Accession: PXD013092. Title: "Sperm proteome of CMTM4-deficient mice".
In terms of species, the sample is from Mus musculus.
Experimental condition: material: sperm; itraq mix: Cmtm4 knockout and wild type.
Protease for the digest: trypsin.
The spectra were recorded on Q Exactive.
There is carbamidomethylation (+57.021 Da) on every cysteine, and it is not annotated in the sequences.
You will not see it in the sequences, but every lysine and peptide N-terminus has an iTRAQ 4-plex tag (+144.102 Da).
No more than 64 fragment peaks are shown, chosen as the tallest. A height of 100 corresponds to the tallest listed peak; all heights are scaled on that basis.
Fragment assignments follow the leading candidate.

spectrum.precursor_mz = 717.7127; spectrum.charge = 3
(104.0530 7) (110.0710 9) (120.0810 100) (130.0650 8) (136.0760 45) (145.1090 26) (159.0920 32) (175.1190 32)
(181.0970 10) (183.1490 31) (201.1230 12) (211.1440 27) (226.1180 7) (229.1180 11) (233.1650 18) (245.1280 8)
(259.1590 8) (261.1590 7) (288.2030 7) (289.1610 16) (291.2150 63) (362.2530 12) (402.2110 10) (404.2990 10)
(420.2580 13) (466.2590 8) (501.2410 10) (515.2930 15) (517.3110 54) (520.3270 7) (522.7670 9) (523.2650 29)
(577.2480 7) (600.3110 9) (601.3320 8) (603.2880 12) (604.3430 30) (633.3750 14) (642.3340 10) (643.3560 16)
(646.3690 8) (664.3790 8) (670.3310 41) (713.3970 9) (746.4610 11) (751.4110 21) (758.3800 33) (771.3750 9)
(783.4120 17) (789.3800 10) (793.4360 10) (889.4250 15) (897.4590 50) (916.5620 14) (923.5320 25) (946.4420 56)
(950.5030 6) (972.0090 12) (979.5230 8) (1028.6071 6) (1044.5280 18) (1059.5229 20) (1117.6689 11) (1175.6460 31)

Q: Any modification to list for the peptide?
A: None.

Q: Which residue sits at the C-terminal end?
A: K = lysine.

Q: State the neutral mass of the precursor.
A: Take the m/z, subtract 1.00728, multiply what remains by 3, and you get 2150.116 Da.

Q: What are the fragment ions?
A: y1+ +K at 291.2150, y2+ +E at 420.2580, y3+ +P at 517.3110, y3++ at 259.1590, y4+ +S at 604.3430, y5+ +F at 751.4110, y7+ +DL at 979.5230, b2+ +EQ at 402.2110, b3+ +L at 515.2930, b4+ +Q at 643.3560, b5+ +D at 758.3800, b6+ +M at 889.4250, b7+ +G at 946.4420, b8+ +L at 1059.5229, immonium M at 104.0530, immonium F at 120.0810, tag ion at 145.1090

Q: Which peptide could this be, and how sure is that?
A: EQLQDMGLIDLFSPEK [0.99]

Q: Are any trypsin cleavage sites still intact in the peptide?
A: Count: 0.

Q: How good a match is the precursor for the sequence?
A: Expected m/z 717.7130; deviation -0.5 ppm.

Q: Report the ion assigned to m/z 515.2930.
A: It is b3+ at m/z 515.2930: the first 3 residues (EQL), charge 1+.